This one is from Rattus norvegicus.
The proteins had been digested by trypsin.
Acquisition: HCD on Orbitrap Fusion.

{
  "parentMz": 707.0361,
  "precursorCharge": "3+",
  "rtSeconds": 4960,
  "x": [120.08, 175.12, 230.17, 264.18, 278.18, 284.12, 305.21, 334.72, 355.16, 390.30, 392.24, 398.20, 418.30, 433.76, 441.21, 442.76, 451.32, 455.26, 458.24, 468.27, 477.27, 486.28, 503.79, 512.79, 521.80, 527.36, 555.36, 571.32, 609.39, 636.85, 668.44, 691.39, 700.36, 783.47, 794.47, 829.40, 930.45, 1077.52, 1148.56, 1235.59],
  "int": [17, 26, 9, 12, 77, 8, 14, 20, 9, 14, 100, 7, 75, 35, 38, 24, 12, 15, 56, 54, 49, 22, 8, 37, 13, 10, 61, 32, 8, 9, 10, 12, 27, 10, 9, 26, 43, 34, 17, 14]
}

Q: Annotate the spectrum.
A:
F immonium	120.08
y1	175.12
b2(2+)	278.18
int. PGE	284.12
intact tag	305.21
b3(2+)	334.72
a1	390.30
b4(2+)	392.24
b1	418.30
b5-H2O(2+)	433.76
y4-NH3	441.21
b5(2+)	442.76
y4	458.24
b6-H2O(2+)	477.27
b6(2+)	486.28
b7-H2O(2+)	512.79
b7(2+)	521.80
a2	527.36
b2	555.36
y5	571.32
b9-H2O(2+)	636.85
b3	668.44
y6	700.36
b4	783.47
y7	829.40
y8	930.45
y9	1077.52
y10	1148.56
y11	1235.59

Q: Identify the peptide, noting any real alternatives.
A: [TMTpro]-IHLDTSAFTEELPGER (almost certain)